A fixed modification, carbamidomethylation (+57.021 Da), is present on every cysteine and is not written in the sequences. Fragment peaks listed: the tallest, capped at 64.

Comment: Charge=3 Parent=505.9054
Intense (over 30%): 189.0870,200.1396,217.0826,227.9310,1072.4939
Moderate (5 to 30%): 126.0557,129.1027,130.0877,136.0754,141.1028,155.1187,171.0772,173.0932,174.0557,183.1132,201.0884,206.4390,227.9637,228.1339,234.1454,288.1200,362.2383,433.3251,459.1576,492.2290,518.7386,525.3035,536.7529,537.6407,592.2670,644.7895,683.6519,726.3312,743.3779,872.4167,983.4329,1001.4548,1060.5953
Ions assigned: 234.1454 y2, 362.2383 y3, 525.3035 y4, 743.3779 y5, 872.4167 y6, 1001.4548 y7, 1072.4939 y8, 536.7529 y8^2+, 644.7895 y10^2+, 228.1339 b2, 129.1027 y1-H2O, 130.0877 y1-NH3, 492.2290 y7-H2O^2+, 592.2670 y9-H2O^2+, 200.1396 a2, 173.0932 internal-EA-CO, 189.0870 internal-SE-CO, 201.0884 internal-EA, 217.0826 internal-SE, 288.1200 internal-SEA, 136.0754 imm(Y)
Best match: NISEAEEW[Dioxidation]YKSK - 90%
Modifications: dioxidation on W8
Calculated mass: 1514.6889 Da
Precursor mass error: +3.6 ppm
Intensity explained: 69%
Backbone bonds with an ion: 8 of 11
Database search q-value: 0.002
Observed mass: 1514.694 Da

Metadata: Species in the dataset: Mus musculus and Heterocephalus glaber. Proteins were digested with trypsin. The mass spectrometer used was Orbitrap Exploris 480, with HCD as the fragmentation method.